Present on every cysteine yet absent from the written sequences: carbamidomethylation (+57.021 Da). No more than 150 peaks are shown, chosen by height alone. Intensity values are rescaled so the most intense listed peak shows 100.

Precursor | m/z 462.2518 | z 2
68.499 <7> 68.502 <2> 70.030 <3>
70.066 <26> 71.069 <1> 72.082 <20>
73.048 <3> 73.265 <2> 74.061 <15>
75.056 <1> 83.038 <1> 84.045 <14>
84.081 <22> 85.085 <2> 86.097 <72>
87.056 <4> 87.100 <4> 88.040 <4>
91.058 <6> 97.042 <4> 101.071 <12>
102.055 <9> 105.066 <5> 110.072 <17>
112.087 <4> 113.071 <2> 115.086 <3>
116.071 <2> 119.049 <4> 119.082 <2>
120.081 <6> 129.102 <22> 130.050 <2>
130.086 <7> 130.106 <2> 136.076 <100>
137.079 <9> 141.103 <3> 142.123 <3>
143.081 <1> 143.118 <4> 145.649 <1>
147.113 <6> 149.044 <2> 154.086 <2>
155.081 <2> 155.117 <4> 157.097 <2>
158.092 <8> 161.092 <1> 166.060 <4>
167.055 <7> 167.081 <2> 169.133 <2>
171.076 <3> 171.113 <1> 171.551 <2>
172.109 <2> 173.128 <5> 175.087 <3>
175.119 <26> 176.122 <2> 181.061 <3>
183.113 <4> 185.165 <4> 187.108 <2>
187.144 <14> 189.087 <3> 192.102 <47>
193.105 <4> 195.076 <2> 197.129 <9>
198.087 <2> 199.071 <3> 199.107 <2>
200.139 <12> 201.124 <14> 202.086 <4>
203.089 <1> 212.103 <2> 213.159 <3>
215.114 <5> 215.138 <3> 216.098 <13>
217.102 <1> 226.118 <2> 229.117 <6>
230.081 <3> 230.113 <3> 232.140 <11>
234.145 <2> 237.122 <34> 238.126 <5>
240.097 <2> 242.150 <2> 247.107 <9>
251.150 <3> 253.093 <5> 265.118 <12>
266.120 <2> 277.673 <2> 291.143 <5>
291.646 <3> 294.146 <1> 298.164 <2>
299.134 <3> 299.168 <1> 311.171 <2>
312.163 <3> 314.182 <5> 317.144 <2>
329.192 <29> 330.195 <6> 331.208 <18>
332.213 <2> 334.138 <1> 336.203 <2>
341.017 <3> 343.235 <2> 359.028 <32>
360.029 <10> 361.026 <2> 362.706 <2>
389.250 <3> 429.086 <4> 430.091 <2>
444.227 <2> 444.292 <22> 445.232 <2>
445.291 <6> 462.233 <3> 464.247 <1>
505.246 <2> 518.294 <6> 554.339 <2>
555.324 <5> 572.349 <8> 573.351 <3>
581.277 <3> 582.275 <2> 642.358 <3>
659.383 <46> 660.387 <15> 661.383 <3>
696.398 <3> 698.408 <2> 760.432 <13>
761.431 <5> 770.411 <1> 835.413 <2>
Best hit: YTSQIVGR (firm)
PTMs: none | Elemental formula: C40H66N12O13 | Theoretical neutral mass: 922.4872 Da | Precursor error: +2.0 ppm | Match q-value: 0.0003 | Species: Homo sapiens | Measured neutral mass: 922.489 Da
Peak annotations:
72.082	V immonium
74.061	T immonium
84.045	Q-NH3 immonium
86.097	L/I immonium
87.100	L/I immonium iso1
101.071	Q immonium
112.087	R-NH3 immonium
129.102	internal-VG-CO
130.106	internal-VG-CO iso1
136.076	Y immonium
137.079	Y immonium iso1
157.097	internal-VG
158.092	y(1)-NH3
161.092	internal-TS-CO
171.076	internal-TS-H2O
175.119	y(1)
176.122	y(1) iso1
185.165	internal-IV-CO
189.087	internal-TS
198.087	internal-SQ-H2O
213.159	internal-IV
215.114	y(2)-NH3
216.098	internal-SQ
217.102	internal-SQ iso1
232.140	y(2)
237.122	a(2)
238.126	a(2) iso1
242.150	internal-QI
247.107	b(2)-H2O
265.118	b(2)
266.120	b(2) iso1
299.134	internal-TSQ-H2O
314.182	y(3)-NH3
317.144	internal-TSQ
331.208	y(3)
332.213	y(3) iso1
334.138	b(3)-H2O
444.292	y(4)
445.291	y(4) iso1
555.324	y(5)-NH3
572.349	y(5)
573.351	y(5) iso1
642.358	y(6)-NH3
659.383	y(6)
660.387	y(6) iso1
760.432	y(7)
761.431	y(7) iso1

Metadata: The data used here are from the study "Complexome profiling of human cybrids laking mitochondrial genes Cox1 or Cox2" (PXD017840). Material from Homo sapiens was analysed. The sample: run type: fraction series; strain: 143B osteosarcoma-derived cybrid; genotype: lacking mitochondrial MT-CO2 (Cox2); extract: blue-native gel slice, in-gel tryptic digest; fraction: 30. Proteins were cut into peptides with trypsin. Instrument used: Q Exactive. Fragmentation used: HCD.